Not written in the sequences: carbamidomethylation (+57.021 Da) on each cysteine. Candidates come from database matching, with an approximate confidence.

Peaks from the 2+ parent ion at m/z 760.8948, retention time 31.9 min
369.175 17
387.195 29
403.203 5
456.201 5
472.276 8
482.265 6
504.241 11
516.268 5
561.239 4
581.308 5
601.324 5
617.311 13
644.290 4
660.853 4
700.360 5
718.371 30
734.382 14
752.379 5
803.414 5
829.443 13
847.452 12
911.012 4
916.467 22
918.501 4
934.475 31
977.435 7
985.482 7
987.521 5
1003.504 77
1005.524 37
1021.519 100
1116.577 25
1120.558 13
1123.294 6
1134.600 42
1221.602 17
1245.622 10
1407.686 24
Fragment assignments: y9 1021.519, y9-18 1003.504, y10 1134.600, y8 934.475, b4 387.195, y10-18 1116.577, y13 1407.686, y8-18 916.467, b4-18 369.175, y6 734.382, y7-18 829.443, y7 847.452, y11-18 1245.622, b5-18 482.265, precursor-17^2+ 752.379
Sequences that fit: {"IGSEISSLTLEESR": "highly likely, 90%"}
Elemental formula: C63H109N17O26
Monoisotopic mass: 1519.7730 Da
Cleavages seen: 6 of 13

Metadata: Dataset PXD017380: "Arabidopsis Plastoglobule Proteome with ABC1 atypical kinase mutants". The sample was sourced from Arabidopsis thaliana. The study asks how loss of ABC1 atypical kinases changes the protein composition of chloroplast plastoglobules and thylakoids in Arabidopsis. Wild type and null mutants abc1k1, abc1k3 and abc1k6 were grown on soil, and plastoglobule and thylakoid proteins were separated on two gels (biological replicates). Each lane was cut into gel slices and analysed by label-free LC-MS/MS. Sample conditions: strain: Col-0; time: 2.5 weeks growth; medium: soil, 16 hour photoperiod. Cleavage enzyme: trypsin. Data acquired on Q Exactive.